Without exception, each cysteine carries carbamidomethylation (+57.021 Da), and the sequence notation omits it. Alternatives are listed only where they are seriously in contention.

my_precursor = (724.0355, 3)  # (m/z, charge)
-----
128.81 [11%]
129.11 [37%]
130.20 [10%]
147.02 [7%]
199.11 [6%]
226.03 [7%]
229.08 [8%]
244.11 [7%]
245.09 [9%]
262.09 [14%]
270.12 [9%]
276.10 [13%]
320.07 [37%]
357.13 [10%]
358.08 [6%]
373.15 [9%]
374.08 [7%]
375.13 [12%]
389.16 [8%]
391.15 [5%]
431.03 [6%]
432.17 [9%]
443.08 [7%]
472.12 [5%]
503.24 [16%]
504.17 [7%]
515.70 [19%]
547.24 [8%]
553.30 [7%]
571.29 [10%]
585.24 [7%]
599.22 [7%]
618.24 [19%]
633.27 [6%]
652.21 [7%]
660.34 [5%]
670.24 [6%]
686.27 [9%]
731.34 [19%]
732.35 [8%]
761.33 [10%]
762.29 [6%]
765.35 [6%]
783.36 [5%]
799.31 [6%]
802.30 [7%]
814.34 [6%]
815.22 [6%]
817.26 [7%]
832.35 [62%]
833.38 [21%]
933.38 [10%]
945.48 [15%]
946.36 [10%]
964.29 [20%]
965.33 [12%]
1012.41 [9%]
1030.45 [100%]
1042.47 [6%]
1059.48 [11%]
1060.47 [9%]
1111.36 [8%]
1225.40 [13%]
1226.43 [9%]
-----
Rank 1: FKLDEESDFNLTLDKLDK, 98%
Modifications: none; Matched intensity: 52%; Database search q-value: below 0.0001; Source protein: Peptidase-like (Tery_1892, Q114C6); Protein's organism: Trichodesmium erythraeum; Order not shown by the fragments: F1-K2, D4-E5, S7-D8
Assigned peaks: y7 832.35 | y1-18 129.11 | y7 isotope 833.38 | b8 964.29 | y6 731.34 | y5 618.24 | y4 503.24 | y8 945.48 | y2 262.09 | b10 1225.40 | b2 276.10 | y3 375.13 | b8 isotope 965.33 | y9 1059.48 | y3-18 357.13 | b10 isotope 1226.43 | y2-17 245.09 | b17^2 or y17^2 1012.41 | y9 isotope 1060.47 | b9 1111.36 | y6 isotope 732.35 | b3 389.16 | b9-18^2 547.24 | y1 147.02 | y11-18^2 652.21 | y2-18 244.11 | y9-17 1042.47 | b6 762.29 | y7-18 814.34 | b5 633.27

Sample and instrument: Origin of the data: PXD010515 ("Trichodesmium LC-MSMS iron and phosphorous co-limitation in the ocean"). Taxonomy: Trichodesmium erythraeum IMS101. Sample details: strain: IMS101. Enzyme: trypsin. Spectra from Orbitrap Fusion. Fragment tolerance: 0.5 m/z.